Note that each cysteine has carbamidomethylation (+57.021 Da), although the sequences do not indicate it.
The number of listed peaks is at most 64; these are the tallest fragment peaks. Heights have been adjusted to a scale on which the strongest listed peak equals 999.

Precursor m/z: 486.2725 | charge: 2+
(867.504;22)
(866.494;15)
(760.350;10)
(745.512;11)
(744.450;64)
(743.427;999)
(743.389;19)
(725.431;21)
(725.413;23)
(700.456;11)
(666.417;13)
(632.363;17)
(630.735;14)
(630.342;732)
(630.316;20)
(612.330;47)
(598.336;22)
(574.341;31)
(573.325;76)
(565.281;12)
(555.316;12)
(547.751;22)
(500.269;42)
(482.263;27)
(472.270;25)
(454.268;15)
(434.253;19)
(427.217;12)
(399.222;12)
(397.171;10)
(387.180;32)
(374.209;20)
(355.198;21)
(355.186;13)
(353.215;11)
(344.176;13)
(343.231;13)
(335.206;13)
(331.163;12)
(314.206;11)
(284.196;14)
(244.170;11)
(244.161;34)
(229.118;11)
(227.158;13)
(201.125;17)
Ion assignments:
  244.161 y(2) +PK
  573.325 y(5) +SLE
  630.342 y(6) +G
  743.427 y(7) +L
  229.118 b(2) +DI
  399.222 b(4) +LG
  355.198 y(3)-18
  555.316 y(5)-18
  612.330 y(6)-18
  725.413 y(7)-18
  201.125 a(2)
  314.206 a(3)
  284.196 int(ILG)
  427.217 int(SLEP)
Potential peptides:
1. DILGSLEPK (0.99)
Precursor error: -3.2 ppm
Share of listed intensity explained: 77%
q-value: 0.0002

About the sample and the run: Species sampled: Caulobacter vibrioides. Sample details: material: whole cells (total protein fraction). Digested with trypsin. Mass spectrometer used: timsTOF Pro.